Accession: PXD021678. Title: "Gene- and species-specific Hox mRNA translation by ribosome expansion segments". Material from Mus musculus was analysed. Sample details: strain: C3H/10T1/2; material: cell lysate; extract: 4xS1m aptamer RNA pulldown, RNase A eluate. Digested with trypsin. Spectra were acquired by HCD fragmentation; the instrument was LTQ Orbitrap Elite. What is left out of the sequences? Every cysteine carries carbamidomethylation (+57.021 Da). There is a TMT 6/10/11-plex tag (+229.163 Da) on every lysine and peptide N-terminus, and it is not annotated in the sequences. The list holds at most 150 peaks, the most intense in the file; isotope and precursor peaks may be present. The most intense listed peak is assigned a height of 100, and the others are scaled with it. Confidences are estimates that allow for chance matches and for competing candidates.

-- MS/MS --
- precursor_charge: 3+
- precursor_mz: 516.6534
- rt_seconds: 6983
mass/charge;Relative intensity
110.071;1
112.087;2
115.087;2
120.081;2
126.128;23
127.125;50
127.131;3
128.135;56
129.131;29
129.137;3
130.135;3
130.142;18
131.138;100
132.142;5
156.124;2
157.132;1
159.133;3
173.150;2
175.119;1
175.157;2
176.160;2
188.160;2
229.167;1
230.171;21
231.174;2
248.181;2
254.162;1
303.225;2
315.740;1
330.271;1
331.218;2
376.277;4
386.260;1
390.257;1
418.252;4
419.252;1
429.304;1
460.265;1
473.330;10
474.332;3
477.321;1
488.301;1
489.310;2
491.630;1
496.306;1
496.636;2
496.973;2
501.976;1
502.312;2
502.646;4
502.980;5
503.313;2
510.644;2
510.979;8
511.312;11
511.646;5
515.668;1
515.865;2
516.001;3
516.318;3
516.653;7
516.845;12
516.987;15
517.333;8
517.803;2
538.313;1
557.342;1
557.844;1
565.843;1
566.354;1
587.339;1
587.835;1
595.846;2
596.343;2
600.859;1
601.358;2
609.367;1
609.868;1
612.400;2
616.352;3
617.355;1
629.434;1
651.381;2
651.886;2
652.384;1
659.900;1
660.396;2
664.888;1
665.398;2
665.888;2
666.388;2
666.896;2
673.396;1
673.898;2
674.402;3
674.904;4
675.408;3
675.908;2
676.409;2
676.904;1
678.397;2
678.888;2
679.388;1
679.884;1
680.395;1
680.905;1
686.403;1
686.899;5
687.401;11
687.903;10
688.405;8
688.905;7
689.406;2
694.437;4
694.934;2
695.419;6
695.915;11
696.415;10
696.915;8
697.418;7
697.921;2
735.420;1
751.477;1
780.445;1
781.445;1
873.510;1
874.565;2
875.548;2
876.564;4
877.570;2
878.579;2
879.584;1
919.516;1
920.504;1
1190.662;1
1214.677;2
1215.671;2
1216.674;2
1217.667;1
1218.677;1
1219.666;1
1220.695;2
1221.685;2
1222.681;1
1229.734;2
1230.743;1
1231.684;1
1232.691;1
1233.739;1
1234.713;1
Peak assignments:
y(1) 376.277
y(2) 473.330
y(3) 629.434
y(8)^2+ 609.367
b(1) 331.218
b(2) 418.252
b(4) 616.352
b(6) 919.516
b(6)^2+ 460.265
b(7)^2+ 538.313
y(3)-17 612.400
y(7)-17^2+ 557.342
y(8)-17^2+ 600.859
a(1) 303.225
a(2) 390.257
precursor-18^3+ 510.644
precursor-17^3+ 510.979
precursor^3+ 516.653
R-17 immonium 112.087
F immonium 120.081
intact tag 230.171
reporter 126.128
reporter 127.125
reporter 127.131
reporter 128.135
reporter 129.131
reporter 129.137
reporter 130.135
reporter 130.142
reporter 131.138
reporter isotope 132.142
intact tag isotope 231.174
b(2) isotope 419.252
y(2) isotope 474.332
precursor-17^3+ isotope 511.312
precursor-17^3+ 2nd isotope 511.646
y(7)-17^2+ isotope 557.844
y(8)^2+ isotope 609.868
b(4) isotope 617.355
Likeliest peptide: TSPTFRRPK
Chance of being right: 0.99
Competing matches: none
Mods: only the fixed ones; Theoretical neutral mass: 1546.9349 Da; Matched intensity: 58%; Measured neutral mass: 1546.938 Da; Order not fixed by the main ion series: P3-T4, F5-R6